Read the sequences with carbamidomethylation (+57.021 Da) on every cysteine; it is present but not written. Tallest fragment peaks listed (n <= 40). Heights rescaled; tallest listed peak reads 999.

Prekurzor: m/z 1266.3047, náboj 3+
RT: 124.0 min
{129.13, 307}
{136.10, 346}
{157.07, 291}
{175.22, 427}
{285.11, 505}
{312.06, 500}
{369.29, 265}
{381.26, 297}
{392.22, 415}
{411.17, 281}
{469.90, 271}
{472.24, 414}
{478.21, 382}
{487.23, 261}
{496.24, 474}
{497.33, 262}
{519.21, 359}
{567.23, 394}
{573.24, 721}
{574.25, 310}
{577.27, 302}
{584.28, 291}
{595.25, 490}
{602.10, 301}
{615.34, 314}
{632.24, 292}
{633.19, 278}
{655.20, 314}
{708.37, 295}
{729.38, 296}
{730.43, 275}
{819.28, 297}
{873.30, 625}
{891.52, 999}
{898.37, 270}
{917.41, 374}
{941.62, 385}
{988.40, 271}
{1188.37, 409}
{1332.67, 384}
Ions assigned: y1+ +R (175.22); y4+ +PAE (472.24); y5+ +T (573.24); y8+ +GKD (873.30); y9+ +D (988.40); y17++ (891.52); y23++ (1188.37); b2+ +GV (157.07); b3+ +Q (285.11); b5+ +AM(diox) (519.21); b6+ +L (632.24); b9+ +DAV (917.41); b7-H2O+ (729.38); a2+ (129.13); Y immonium (136.10); y5+ isotope (574.25)
Peptide: GVQAM(diox)LDAVIDYLPSPVDVPAINGILDDGKDTPAER (confidence 0.40)
Measured neutral mass: 3795.892 Da

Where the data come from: Taxon: Salmonella phage SPN3US. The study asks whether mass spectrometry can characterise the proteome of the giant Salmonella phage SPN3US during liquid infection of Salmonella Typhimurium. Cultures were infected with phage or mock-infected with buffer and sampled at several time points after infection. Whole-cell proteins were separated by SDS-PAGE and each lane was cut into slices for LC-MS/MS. Conditions of this sample: material: cells; medium: M9CA medium with glucose. Proteins were subjected to digestion with trypsin. Measurements were performed with Orbitrap Fusion Lumos as the instrument. Fragments were measured at unit resolution, so match them within 0.5 m/z.